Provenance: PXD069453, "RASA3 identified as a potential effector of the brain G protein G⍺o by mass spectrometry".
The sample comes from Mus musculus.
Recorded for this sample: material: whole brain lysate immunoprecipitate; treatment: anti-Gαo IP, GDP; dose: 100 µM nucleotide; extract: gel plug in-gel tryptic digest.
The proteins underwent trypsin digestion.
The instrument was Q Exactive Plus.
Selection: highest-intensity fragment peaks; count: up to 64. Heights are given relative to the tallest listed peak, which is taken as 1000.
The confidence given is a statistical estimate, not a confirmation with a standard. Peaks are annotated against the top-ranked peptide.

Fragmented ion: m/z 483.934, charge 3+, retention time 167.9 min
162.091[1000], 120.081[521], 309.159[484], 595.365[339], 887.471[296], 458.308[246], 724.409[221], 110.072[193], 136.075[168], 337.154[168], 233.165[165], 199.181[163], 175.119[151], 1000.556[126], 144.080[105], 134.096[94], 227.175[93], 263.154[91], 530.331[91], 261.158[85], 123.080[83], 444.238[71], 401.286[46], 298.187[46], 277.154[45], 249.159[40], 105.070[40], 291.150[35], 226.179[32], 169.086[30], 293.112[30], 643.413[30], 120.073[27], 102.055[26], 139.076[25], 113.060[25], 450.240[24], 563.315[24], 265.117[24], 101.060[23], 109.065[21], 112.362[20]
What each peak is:
| m/z | ion |
|---|---|
| 162.091 | a1 |
| 120.081 | Imm-F |
| 309.159 | a2 |
| 595.365 | y5 |
| 887.471 | y7 |
| 458.308 | y4 |
| 724.409 | y6 |
| 110.072 | Imm-H |
| 136.075 | Imm-Y |
| 337.154 | b2 |
| 233.165 | int(FI-CO) |
| 199.181 | int(IL-CO) |
| 175.119 | y1 |
| 1000.556 | y8 |
| 227.175 | int(IL) |
| 261.158 | int(FI) |
| 444.238 | y7^2 |
| 401.286 | y3 |
| 298.187 | y5^2 |
| 277.154 | int(LY) |
| 249.159 | int(LY-CO) |
| 293.112 | int(YE) |
| 102.055 | Imm-E |
| 450.240 | b3 |
| 265.117 | int(YE-CO) |
Potential peptides:
1) (ac)-FFILYEHGLLR | favoured, 80%
2) other | outside chance, 20%
Precursor neutral mass: 1448.780 Da